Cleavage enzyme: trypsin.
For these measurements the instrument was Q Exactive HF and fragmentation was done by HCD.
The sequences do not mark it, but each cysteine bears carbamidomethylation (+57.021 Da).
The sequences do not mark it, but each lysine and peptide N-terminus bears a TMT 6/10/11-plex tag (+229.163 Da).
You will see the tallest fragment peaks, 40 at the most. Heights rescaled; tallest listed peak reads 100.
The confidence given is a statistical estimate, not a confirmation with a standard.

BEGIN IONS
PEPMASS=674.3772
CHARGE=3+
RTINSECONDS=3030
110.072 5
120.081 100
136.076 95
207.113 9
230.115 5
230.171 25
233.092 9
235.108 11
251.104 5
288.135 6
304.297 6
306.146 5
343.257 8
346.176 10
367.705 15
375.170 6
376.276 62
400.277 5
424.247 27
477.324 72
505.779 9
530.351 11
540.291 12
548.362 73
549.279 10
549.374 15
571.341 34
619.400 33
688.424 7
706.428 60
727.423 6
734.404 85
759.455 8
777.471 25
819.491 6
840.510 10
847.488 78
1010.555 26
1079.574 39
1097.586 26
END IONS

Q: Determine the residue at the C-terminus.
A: The residue is lysine (K).

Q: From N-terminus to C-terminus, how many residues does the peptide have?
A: It contains 15 residues.

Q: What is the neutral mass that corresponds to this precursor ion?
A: The m/z less the proton mass (1.00728), all multiplied by 3, is 2020.110 Da.

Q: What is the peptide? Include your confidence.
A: GLGNYLYSFASAATK, firm, 99%

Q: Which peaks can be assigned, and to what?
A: 120.081 (Imm-F), 136.076 (Imm-Y), 207.113 (int SF-CO), 230.115 (int ASA), 230.171 (tag ion), 233.092 (int YS-H2O), 235.108 (int SF), 251.104 (int YS), 288.135 (int SFA-H2O), 306.146 (int SFA), 376.276 (y1), 400.277 (b2), 477.324 (y2), 530.351 (y3-H2O), 548.362 (y3), 571.341 (b4), 619.400 (y4), 688.424 (y5-H2O), 706.428 (y5), 734.404 (b5), 759.455 (y6-H2O), 777.471 (y6), 819.491 (a6), 847.488 (b6), 1010.555 (b7), 1079.574 (b8-H2O), 1097.586 (b8)